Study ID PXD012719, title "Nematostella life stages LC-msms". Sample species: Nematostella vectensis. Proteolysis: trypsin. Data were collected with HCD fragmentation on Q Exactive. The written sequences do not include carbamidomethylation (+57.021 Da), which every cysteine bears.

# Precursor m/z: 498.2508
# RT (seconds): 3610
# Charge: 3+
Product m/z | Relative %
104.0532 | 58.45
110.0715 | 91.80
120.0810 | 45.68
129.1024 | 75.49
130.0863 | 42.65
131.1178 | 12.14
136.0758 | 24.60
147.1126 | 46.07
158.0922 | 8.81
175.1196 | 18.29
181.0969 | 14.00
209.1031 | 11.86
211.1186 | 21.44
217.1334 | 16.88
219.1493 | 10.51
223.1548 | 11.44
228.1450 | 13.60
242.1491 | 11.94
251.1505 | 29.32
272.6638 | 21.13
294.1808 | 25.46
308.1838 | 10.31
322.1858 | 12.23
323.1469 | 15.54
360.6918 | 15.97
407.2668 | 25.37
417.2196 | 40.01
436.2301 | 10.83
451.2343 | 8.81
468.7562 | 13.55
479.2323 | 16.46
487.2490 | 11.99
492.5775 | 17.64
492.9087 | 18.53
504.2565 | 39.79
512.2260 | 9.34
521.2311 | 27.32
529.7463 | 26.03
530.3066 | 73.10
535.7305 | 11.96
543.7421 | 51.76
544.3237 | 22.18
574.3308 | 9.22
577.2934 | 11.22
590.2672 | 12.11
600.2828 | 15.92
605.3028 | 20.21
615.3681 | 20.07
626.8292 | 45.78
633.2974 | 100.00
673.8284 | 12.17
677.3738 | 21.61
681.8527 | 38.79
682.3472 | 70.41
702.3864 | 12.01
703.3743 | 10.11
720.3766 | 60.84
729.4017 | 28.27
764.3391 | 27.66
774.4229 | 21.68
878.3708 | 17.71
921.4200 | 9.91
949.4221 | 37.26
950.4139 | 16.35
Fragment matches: 147.11 is y1; 294.18 is y2; 407.27 is y3; 544.32 is y4; 272.66 is y4^2; 308.18 is y5^2; 729.40 is y6; 228.15 is b2; 504.26 is b4; 633.30 is b5; 764.34 is b6; 949.42 is b8; 543.74 is b9^2; 600.28 is b10^2; 129.10 is y1-H2O; 130.09 is y1-NH3; 211.12 is b2-NH3; 605.30 is a5; 921.42 is a8; 492.58 is precursor-NH3^3; 209.10 is int AH; 223.15 is int HL-CO; 251.15 is int HL; 322.19 is int AHL; 323.15 is int NAH; 436.23 is int NAHL; 104.05 is M immonium; 110.07 is H immonium; 120.08 is F immonium; 492.91 is precursor-NH3^3+i
Top hit: ARFEEMNAHLFK
P(correct): 99%
Precursor error: +0.9 ppm | Matched intensity: 56% | Bond coverage: 9 of 11 | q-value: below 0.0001 | Species: Nematostella vectensis | Measured neutral mass: 1491.731 Da | Stretches of unproven order: A1-R2, F3-E4